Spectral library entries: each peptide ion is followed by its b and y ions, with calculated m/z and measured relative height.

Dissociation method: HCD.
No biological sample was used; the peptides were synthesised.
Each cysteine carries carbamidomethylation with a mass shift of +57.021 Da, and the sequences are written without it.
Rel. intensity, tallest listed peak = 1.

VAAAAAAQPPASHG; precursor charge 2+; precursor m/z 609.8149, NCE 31
MZ:171.113 i:0.140 ion:b2, MZ:213.098 i:0.040 ion:y2, MZ:242.150 i:0.200 ion:b3, MZ:313.187 i:0.150 ion:b4,
MZ:384.224 i:0.140 ion:b5, MZ:455.261 i:0.090 ion:b6, MZ:468.220 i:0.080 ion:y5, MZ:526.298 i:0.050 ion:b7,
MZ:565.273 i:1.000 ion:y6, MZ:654.357 i:0.040 ion:b8, MZ:693.331 i:0.040 ion:y7, MZ:764.369 i:0.170 ion:y8,
MZ:835.406 i:0.220 ion:y9, MZ:906.443 i:0.190 ion:y10, MZ:977.480 i:0.060 ion:y11, MZ:1048.517 i:0.060 ion:y12

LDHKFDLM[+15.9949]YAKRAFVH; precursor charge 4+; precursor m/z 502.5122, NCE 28
MZ:156.077 i:0.762 ion:y1, MZ:229.118 i:0.190 ion:b2, MZ:366.177 i:0.095 ion:b3, MZ:378.687 i:0.190 ion:b6++,
MZ:414.746 i:0.143 ion:y7++, MZ:417.894 i:0.190 ion:y10+++, MZ:435.229 i:0.143 ion:b7++, MZ:494.272 i:0.048 ion:b4,
MZ:496.277 i:0.571 ion:y8++, MZ:505.259 i:0.095 ion:y12+++, MZ:547.957 i:0.238 ion:y13+++, MZ:569.795 i:0.286 ion:y9++,
MZ:593.643 i:1.000 ion:y14+++, MZ:617.991 i:0.143 ion:b15+++, MZ:626.337 i:0.381 ion:y10++, MZ:631.986 i:0.714 ion:y15+++,
MZ:683.850 i:0.095 ion:y11++, MZ:756.367 i:0.095 ion:b6, MZ:757.385 i:0.238 ion:y12++, MZ:821.432 i:0.143 ion:y13++

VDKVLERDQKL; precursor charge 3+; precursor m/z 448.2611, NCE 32
MZ:132.102 i:0.356 ion:y1, MZ:215.103 i:0.322 ion:b2, MZ:260.197 i:0.186 ion:y2, MZ:343.198 i:0.458 ion:b3,
MZ:388.255 i:0.102 ion:y3, MZ:394.717 i:0.136 ion:y6++, MZ:442.266 i:0.322 ion:b4, MZ:451.259 i:0.305 ion:y7++,
MZ:478.264 i:0.169 ion:b8++, MZ:500.793 i:0.424 ion:y8++, MZ:555.350 i:0.288 ion:b5, MZ:564.840 i:0.848 ion:y9++,
MZ:606.341 i:0.254 ion:b10++, MZ:622.354 i:1.000 ion:y10++, MZ:659.383 i:0.102 ion:y5, MZ:788.426 i:0.491 ion:y6,
MZ:901.510 i:0.813 ion:y7, MZ:1000.579 i:0.424 ion:y8

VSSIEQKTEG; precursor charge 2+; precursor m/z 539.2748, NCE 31
MZ:187.108 i:0.849 ion:b2, MZ:205.082 i:0.076 ion:y2, MZ:274.140 i:0.136 ion:b3, MZ:306.130 i:0.061 ion:y3,
MZ:346.167 i:0.076 ion:y6++, MZ:387.224 i:0.061 ion:b4, MZ:402.709 i:0.121 ion:y7++, MZ:434.225 i:0.409 ion:y4,
MZ:446.225 i:0.136 ion:y8++, MZ:489.741 i:0.091 ion:y9++, MZ:562.283 i:0.455 ion:y5, MZ:691.326 i:1.000 ion:y6,
MZ:804.410 i:0.318 ion:y7, MZ:873.468 i:0.182 ion:b8, MZ:891.442 i:0.742 ion:y8, MZ:978.474 i:0.621 ion:y9

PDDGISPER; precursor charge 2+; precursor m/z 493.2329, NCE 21
MZ:175.119 i:0.070 ion:y1, MZ:213.087 i:0.370 ion:b2, MZ:328.114 i:0.290 ion:b3, MZ:385.135 i:0.190 ion:b4,
MZ:401.214 i:0.220 ion:y3, MZ:488.246 i:1.000 ion:y4, MZ:498.219 i:0.380 ion:b5, MZ:585.251 i:0.090 ion:b6,
MZ:601.330 i:0.130 ion:y5, MZ:658.352 i:0.310 ion:y6, MZ:773.379 i:0.720 ion:y7, MZ:811.347 i:0.050 ion:b8,
MZ:888.406 i:0.420 ion:y8

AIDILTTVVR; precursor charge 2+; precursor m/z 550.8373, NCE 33
MZ:175.119 i:0.090 ion:y1, MZ:185.128 i:0.240 ion:b2, MZ:274.187 i:0.030 ion:y2, MZ:300.155 i:0.570 ion:b3,
MZ:373.256 i:0.040 ion:y3, MZ:413.239 i:0.120 ion:b4, MZ:474.303 i:0.120 ion:y4, MZ:575.351 i:0.590 ion:y5,
MZ:688.435 i:0.770 ion:y6, MZ:801.519 i:0.250 ion:y7, MZ:916.546 i:1.000 ion:y8

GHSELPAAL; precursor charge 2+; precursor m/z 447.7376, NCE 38
MZ:132.102 i:0.970 ion:y1, MZ:195.088 i:0.630 ion:b2, MZ:203.139 i:0.350 ion:y2, MZ:282.120 i:0.250 ion:b3,
MZ:311.153 i:0.080 ion:b6++, MZ:371.229 i:0.020 ion:y4, MZ:411.162 i:0.660 ion:b4, MZ:524.246 i:1.000 ion:b5,
MZ:621.299 i:0.050 ion:b6, MZ:692.336 i:0.130 ion:b7, MZ:763.373 i:0.020 ion:b8

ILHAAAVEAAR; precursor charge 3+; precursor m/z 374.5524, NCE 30
MZ:175.119 i:0.260 ion:y1, MZ:246.156 i:0.230 ion:y2, MZ:317.193 i:0.660 ion:y3, MZ:364.234 i:0.180 ion:b3,
MZ:435.271 i:0.160 ion:b4, MZ:446.236 i:1.000 ion:y4, MZ:448.241 i:0.040 ion:y9++, MZ:506.309 i:0.320 ion:b5,
MZ:545.304 i:0.100 ion:y5, MZ:577.346 i:0.530 ion:b6, MZ:616.341 i:0.030 ion:y6, MZ:676.414 i:0.080 ion:b7,
MZ:687.378 i:0.030 ion:y7, MZ:758.416 i:0.050 ion:y8

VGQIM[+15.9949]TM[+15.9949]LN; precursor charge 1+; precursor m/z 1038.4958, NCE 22
MZ:285.156 i:0.020 ion:b3, MZ:398.240 i:0.020 ion:b4, MZ:494.228 i:0.070 ion:y4, MZ:545.275 i:0.290 ion:b5,
MZ:641.263 i:0.300 ion:y5, MZ:646.323 i:0.140 ion:b6, MZ:754.347 i:0.130 ion:y6, MZ:793.358 i:0.430 ion:b7,
MZ:882.406 i:0.080 ion:y7, MZ:906.442 i:1.000 ion:b8, MZ:939.427 i:0.040 ion:y8